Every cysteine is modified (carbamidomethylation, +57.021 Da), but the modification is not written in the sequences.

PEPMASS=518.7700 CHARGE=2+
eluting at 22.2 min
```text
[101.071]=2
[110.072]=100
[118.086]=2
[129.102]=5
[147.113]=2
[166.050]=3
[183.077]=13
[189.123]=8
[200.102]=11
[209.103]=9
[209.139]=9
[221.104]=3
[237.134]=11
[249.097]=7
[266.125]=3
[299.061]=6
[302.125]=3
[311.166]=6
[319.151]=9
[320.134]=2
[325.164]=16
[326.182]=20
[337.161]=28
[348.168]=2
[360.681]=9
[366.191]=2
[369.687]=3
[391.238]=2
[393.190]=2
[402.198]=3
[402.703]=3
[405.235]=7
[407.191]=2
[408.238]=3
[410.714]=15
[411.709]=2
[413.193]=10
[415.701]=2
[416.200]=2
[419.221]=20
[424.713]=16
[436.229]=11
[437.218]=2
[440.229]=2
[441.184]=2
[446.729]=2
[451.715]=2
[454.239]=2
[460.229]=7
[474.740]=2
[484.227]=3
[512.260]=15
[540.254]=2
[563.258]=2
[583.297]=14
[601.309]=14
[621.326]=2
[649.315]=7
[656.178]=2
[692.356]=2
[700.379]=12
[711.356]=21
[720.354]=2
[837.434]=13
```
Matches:
* AQHVFQHAV	confident
Modified residues: none
Calculated mass: 1035.5250 Da
Explained intensity: 76%
Protein match: Bleomycin hydrolase (BLMH, Q13867)
Position in protein: 49-57
Taxon: Homo sapiens
Observed mass: 1035.525 Da
Order not shown by the fragments: A1-Q2
Fragment assignments:
```text
[101.071]=2 immonium Q
[110.072]=100 immonium H
[118.086]=2 y1
[129.102]=5 ?
[147.113]=2 ?
[166.050]=3 ?
[183.077]=13 b2-NH3
[189.123]=8 y2
[200.102]=11 b2
[209.103]=9 internal-HA
[209.139]=9 internal-HV-CO
[221.104]=3 ?
[237.134]=11 internal-HV
[249.097]=7 ?
[266.125]=3 internal-QH
[299.061]=6 ?
[302.125]=3 ?
[311.166]=6 ?
[319.151]=9 b3-H2O
[320.134]=2 b3-NH3
[325.164]=16 ?
[326.182]=20 y3
[337.161]=28 b3
[348.168]=2 ?
[360.681]=9 ?
[366.191]=2 ?
[369.687]=3 ?
[391.238]=2 ?
[393.190]=2 ?
[402.198]=3 ?
[402.703]=3 ?
[405.235]=7 ?
[407.191]=2 ?
[408.238]=3 a4
[410.714]=15 ?
[411.709]=2 ?
[413.193]=10 internal-FQH
[415.701]=2 b7-H2O++
[416.200]=2 b7-NH3++
[419.221]=20 y7++
[424.713]=16 b7++
[436.229]=11 b4
[437.218]=2 y4-NH3
[440.229]=2 ?
[441.184]=2 ?
[446.729]=2 ?
[451.715]=2 b8-NH3++
[454.239]=2 y4
[460.229]=7 b8++
[474.740]=2 y8-NH3++
[484.227]=3 internal-FQHA
[512.260]=15 internal-QHVF
[540.254]=2 ?
[563.258]=2 ?
[583.297]=14 b5
[601.309]=14 y5
[621.326]=2 ?
[649.315]=7 ?
[656.178]=2 ?
[692.356]=2 ?
[700.379]=12 y6
[711.356]=21 b6
[720.354]=2 ?
[837.434]=13 y7
```

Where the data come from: The sample material stems from Homo sapiens. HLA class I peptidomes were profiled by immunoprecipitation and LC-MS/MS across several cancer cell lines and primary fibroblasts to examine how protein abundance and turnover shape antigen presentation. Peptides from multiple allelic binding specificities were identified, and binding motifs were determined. Experimental condition: strain: SUP-B15; material: cells; extract: HLA class I bound peptides (immunoprecipitation); method: Q Exactive. Fragmentation was done with HCD.